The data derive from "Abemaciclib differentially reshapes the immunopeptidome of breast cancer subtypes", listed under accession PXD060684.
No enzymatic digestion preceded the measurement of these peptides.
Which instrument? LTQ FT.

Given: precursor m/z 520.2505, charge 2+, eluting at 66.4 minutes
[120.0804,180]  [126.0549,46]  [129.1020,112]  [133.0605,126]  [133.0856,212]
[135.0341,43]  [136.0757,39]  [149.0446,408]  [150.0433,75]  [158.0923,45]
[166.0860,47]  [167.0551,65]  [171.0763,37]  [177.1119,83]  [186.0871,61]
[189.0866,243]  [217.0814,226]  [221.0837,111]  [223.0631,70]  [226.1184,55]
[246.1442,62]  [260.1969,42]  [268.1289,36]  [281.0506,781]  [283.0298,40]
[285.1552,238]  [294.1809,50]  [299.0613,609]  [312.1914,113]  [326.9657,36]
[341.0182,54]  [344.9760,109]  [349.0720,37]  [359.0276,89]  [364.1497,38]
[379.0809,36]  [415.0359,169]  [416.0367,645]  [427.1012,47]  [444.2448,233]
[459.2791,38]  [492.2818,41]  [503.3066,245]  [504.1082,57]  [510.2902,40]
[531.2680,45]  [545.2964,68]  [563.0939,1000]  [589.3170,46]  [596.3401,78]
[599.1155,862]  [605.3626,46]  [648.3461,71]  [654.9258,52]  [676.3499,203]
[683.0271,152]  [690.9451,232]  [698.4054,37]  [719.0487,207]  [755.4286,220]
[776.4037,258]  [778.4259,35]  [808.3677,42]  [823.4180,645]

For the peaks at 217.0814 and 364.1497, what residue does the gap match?
A gap of 147.0683 fits phenylalanine (F), residue mass 147.0684.

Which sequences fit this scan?
- SEFSDVDKL | 99%

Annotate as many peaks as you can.
m/z 260.1969: y2
m/z 589.3170: y5
m/z 676.3499: y6
m/z 823.4180: y7
m/z 217.0814: b2
m/z 364.1497: b3
m/z 189.0866: a2
m/z 120.0804: immonium F